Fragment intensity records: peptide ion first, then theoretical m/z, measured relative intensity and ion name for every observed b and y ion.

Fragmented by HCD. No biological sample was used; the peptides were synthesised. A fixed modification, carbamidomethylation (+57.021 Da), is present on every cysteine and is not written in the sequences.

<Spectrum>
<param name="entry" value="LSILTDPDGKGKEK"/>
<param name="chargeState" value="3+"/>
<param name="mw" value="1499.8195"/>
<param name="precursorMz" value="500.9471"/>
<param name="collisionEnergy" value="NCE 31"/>
<mz>147.113 201.123 276.155 295.187 314.207 323.698 381.211 404.250 427.292 429.738 461.272 487.251 537.775 589.367 594.317 643.366 646.388 650.859 677.864 694.375 761.415 858.468 973.495 1074.543 1187.627</mz>
<int>301 624 58 12 166 85 68 20 16 999 92 201 636 13 993 28 152 440 15 521 50 450 104 139 40</int>
<ion>"y1" "b2" "y2" "y5++" "b3" "y6++" "y7++" "y3" "b4" "y8++" "y4" "y9++" "y10++" "y5" "y11++" "b6" "y6" "y12++" "b13++" "y13++" "y7" "y8" "y9" "y10" "y11"</ion>
</Spectrum>

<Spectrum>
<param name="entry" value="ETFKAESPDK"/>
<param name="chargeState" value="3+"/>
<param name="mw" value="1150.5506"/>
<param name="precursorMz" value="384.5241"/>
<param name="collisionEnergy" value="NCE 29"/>
<mz>147.113 180.100 223.616 231.098 262.140 323.656 359.193 387.703 446.225 461.237 511.761 575.267 646.304 774.399 793.373</mz>
<int>434 330 67 84 473 13 999 277 704 170 52 163 606 119 10</int>
<ion>"y1" "y3++" "y4++" "b2" "y2" "y6++" "y3" "y7++" "y4" "y8++" "y9++" "y5" "y6" "y7" "b7"</ion>
</Spectrum>

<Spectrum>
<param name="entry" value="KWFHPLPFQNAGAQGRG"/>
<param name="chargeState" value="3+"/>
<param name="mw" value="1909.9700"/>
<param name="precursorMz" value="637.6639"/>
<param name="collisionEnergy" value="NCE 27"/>
<mz>158.094 289.162 300.158 308.662 315.182 348.684 365.683 405.227 417.220 429.712 453.753 462.250 488.258 527.287 545.279 551.773 591.316 599.309 608.315 616.316 648.338 656.841 683.856 696.362 712.367 725.371 730.359 798.905 809.446 811.915 858.418 891.945 1005.486 1053.567 1102.539 1181.625 1312.676</mz>
<int>19 93 21 27 15 57 28 145 127 42 99 41 97 102 846 999 321 436 46 395 271 226 232 22 42 92 581 48 543 27 240 88 58 111 227 46 26</int>
<ion>"b2++" "y3" "b4++" "y7++" "b2" "b5++" "y8++" "b6++" "y4" "y9++" "b7++" "b3" "y5" "b8++" "y6" "y11++" "b9++" "b4" "y12++" "y7" "b10++" "y13++" "b11++" "b5" "b12++" "y14++" "y8" "y15++" "b6" "b14++" "y9" "y16++" "y10" "b8" "y11" "b9" "y13"</ion>
</Spectrum>

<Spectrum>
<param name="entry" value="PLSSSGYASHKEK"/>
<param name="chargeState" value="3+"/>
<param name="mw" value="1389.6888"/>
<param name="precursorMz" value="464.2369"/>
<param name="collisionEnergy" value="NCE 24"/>
<mz>147.113 211.144 271.158 276.155 298.176 314.674 350.193 404.250 431.725 460.235 494.230 503.751 529.262 541.309 547.267 558.278 590.783 622.799 628.341 647.325 692.325 699.378 763.362 862.442 919.463 1006.495 1093.527</mz>
<int>28 175 19 23 29 32 38 36 8 29 8 61 37 42 92 24 999 39 85 379 25 78 15 13 12 13 11</int>
<ion>"y1" "b2" "y4++" "y2" "b3" "y5++" "y6++" "y3" "y7++" "y8++" "b10++" "y9++" "b6" "y4" "y10++" "b11++" "y11++" "b12++" "y5" "y12++" "b7" "y6" "b8" "y7" "y8" "y9" "y10"</ion>
</Spectrum>

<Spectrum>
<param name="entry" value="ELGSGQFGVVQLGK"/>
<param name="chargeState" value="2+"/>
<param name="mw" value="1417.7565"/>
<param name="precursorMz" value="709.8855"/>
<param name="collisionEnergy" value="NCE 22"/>
<mz>147.113 204.134 243.134 300.155 317.218 387.187 424.255 444.209 445.277 488.285 516.795 544.345 560.311 572.267 588.822 643.414 645.364 700.435 719.336 776.357 847.504 875.426 974.494 975.562 1032.584 1102.553 1119.616 1176.637 1215.637 1272.658</mz>
<int>72 694 239 78 467 100 7 46 600 41 50 663 72 136 575 128 104 999 131 19 755 120 111 157 331 77 121 408 100 15</int>
<ion>"y1" "y2" "b2" "b3" "y3" "b4" "y8++" "b5" "y4" "y9++" "y10++" "y5" "y11++" "b6" "y12++" "y6" "y13++" "y7" "b7" "b8" "y8" "b9" "b10" "y9" "y10" "b11" "y11" "y12" "b12" "b13"</ion>
</Spectrum>

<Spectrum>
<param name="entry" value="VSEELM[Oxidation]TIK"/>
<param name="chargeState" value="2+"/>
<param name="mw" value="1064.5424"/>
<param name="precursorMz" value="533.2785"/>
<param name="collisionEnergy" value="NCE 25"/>
<mz>147.113 187.108 260.197 311.186 316.150 361.245 375.707 440.228 445.193 483.744 508.280 558.277 621.364 705.312 750.407 806.360 879.449 919.444 966.481</mz>
<int>124 561 36 20 36 113 3 88 70 222 162 21 260 11 420 9 917 13 999</int>
<ion>"y1" "b2" "y2" "y5++" "b3" "y3" "y6++" "y7++" "b4" "y8++" "y4" "b5" "y5" "b6" "y6" "b7" "y7" "b8" "y8"</ion>
</Spectrum>

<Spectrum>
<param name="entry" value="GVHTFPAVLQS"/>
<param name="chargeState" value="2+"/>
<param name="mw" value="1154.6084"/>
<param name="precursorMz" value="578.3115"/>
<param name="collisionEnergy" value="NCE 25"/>
<mz>106.050 234.108 294.156 347.193 355.685 395.204 405.219 446.261 461.761 525.790 542.272 614.351 639.325 710.362 761.419 809.430 922.515 1050.573</mz>
<int>18 380 32 138 30 54 280 10 285 50 213 25 12 218 5 999 510 9</int>
<ion>"y1" "y2" "b3" "y3" "b7++" "b4" "b8++" "y4" "b9++" "b10++" "b5" "y6" "b6" "b7" "y7" "b8" "b9" "b10"</ion>
</Spectrum>

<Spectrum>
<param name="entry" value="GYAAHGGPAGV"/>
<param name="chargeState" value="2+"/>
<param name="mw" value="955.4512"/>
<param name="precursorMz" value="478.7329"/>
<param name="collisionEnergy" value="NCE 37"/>
<mz>118.086 175.108 221.092 246.145 279.127 292.129 307.638 343.198 356.164 363.166 391.683 400.219 420.193 457.241 500.225 557.247 594.299 614.268 711.321 736.374 782.358 839.379</mz>
<int>807 999 250 27 6 163 10 108 22 34 13 49 188 43 195 184 114 464 76 146 141 135</int>
<ion>"y1" "y2" "b2" "y3" "b6++" "b3" "b7++" "y4" "b8++" "b4" "b9++" "y5" "b10++" "y6" "b5" "b6" "y7" "b7" "b8" "y9" "b9" "b10"</ion>
</Spectrum>

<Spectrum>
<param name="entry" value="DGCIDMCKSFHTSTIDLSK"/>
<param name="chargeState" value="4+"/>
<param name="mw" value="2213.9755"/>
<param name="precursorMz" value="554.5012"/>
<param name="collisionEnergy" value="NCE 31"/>
<mz>147.113 173.056 234.145 333.086 347.229 462.256 501.267 508.589 552.269 575.340 590.611 618.317 628.306 676.388 681.650 700.657 762.380 763.420 827.900 864.467 885.413 1001.526 1235.627</mz>
<int>834 642 893 759 999 607 262 138 420 152 859 361 930 328 459 63 527 727 486 746 743 160 142</int>
<ion>"y1" "b2" "y2" "b3" "y3" "y4" "y9++" "y13+++" "y14+++" "y5" "y15+++" "y11++" "y16+++" "y6" "y17+++" "y18+++" "y13++" "y7" "y14++" "y8" "y15++" "y9" "y11"</ion>
</Spectrum>

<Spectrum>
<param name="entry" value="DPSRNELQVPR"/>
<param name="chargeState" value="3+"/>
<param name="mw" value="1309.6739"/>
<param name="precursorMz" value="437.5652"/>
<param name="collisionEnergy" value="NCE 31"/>
<mz>136.589 175.119 186.124 213.087 272.172 350.156 371.240 406.698 456.220 470.728 499.299 506.288 549.804 570.263 598.331 612.383 699.306 741.425 812.390 940.448</mz>
<int>33 210 32 54 480 269 497 81 30 38 999 68 771 80 143 151 424 17 123 61</int>
<ion>"y2++" "y1" "y3++" "b2" "y2" "b6++" "y3" "b7++" "b4" "b8++" "y4" "y8++" "y9++" "b5" "y10++" "y5" "b6" "y6" "b7" "b8"</ion>
</Spectrum>

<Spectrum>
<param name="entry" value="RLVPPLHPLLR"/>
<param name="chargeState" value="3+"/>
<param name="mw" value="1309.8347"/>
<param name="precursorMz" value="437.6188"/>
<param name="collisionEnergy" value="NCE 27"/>
<mz>175.119 233.660 249.674 282.187 288.203 318.203 369.261 401.287 407.258 466.314 471.798 498.340 512.327 568.869 635.399 676.450 748.483 813.509 845.536</mz>
<int>85 100 128 48 22 142 194 32 185 20 52 999 8 7 116 738 26 49 28</int>
<ion>"y1" "b4++" "y4++" "b5++" "y2" "y5++" "b3" "y3" "b7++" "b4" "y8++" "y4" "b9++" "b10++" "y5" "b6" "y6" "b7" "y7"</ion>
</Spectrum>

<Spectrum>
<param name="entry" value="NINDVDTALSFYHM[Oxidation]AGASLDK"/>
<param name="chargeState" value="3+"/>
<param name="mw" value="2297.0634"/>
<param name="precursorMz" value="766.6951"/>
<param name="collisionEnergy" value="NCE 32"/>
<mz>147.113 228.134 262.140 375.224 457.204 462.256 533.293 590.314 628.292 661.352 671.808 728.350 763.869 808.387 814.393 819.367 871.906 921.441 945.446 978.954 1035.975 1108.509 1255.578 1342.610</mz>
<int>622 999 373 112 205 256 156 266 123 263 336 265 187 280 196 264 573 237 356 190 396 254 232 394</int>
<ion>"y1" "b2" "y2" "y3" "b4" "y4" "y5" "y6" "y11++" "y7" "y12++" "y13++" "y14++" "y8" "y15++" "b14++" "y16++" "y17++" "y9" "y18++" "y19++" "y10" "y11" "y12"</ion>
</Spectrum>

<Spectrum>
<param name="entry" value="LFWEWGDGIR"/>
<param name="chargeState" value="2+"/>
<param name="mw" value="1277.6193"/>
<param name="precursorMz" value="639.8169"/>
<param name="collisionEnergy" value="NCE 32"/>
<mz>175.119 261.160 288.203 345.224 352.180 447.239 460.251 509.741 517.273 576.282 583.275 703.352 762.361 832.395 1018.474 1165.542</mz>
<int>106 265 14 439 5 89 55 51 482 83 13 999 9 725 997 119</int>
<ion>"y1" "b2" "y2" "y3" "y6++" "b3" "y4" "y8++" "y5" "b4" "y9++" "y6" "b5" "y7" "y8" "y9"</ion>
</Spectrum>

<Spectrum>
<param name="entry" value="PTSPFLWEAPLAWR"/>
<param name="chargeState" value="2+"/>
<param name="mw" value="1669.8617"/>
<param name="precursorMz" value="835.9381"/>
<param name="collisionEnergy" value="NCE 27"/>
<mz>175.119 199.108 286.140 361.198 383.193 432.235 514.769 530.261 545.319 642.372 643.345 644.846 693.372 713.409 736.888 787.412 829.424 842.452 958.467 1028.531 1141.615 1239.641 1288.684 1310.678 1385.736 1472.769 1573.816</mz>
<int>65 119 241 70 10 55 6 128 23 438 318 8 505 492 329 11 138 743 83 999 290 16 71 10 367 81 18</int>
<ion>"y1" "b2" "b3" "y2" "b4" "y3" "y8++" "b5" "y4" "y5" "b6" "y10++" "y11++" "y6" "y12++" "y13++" "b7" "y7" "b8" "y8" "y9" "b11" "y10" "b12" "y11" "y12" "y13"</ion>
</Spectrum>